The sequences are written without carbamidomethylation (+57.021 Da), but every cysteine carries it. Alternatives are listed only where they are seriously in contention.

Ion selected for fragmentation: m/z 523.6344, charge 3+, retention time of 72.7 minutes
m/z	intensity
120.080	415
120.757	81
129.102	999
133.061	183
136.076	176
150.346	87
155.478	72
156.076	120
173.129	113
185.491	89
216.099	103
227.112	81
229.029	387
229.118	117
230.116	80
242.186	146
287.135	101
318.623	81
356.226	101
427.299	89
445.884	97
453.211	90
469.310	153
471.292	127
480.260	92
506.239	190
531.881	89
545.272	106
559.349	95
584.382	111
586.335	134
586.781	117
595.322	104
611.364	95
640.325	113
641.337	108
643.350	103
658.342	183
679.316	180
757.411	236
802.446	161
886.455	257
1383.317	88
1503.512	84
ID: KEALESVEVLIKNP
Posterior probability: 90%
Modified residues: none
Chemical formula: C70H121N17O23
Calculated mass: 1567.8821 Da
Share of listed intensity explained: 16%
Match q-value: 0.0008
Order not fixed by the main ion series: K1-S6, I11-K12, N13-P14
Peak identities: 230.116 = y2+; 471.292 = y4+; 584.382 = y5+; 640.325 = b6-H2O+; 658.342 = b6+; 757.411 = b7+; 886.455 = b8+

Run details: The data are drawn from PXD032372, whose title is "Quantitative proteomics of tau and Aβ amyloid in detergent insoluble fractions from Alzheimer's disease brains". The sample derives from Homo sapiens. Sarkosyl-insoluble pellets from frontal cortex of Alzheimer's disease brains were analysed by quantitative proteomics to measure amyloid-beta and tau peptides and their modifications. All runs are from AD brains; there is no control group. Sample conditions: material: frontal cortex; clinical group: Alzheimer's disease. Proteolysis: Lys-N. Instrument: Orbitrap Eclipse; fragmentation: HCD.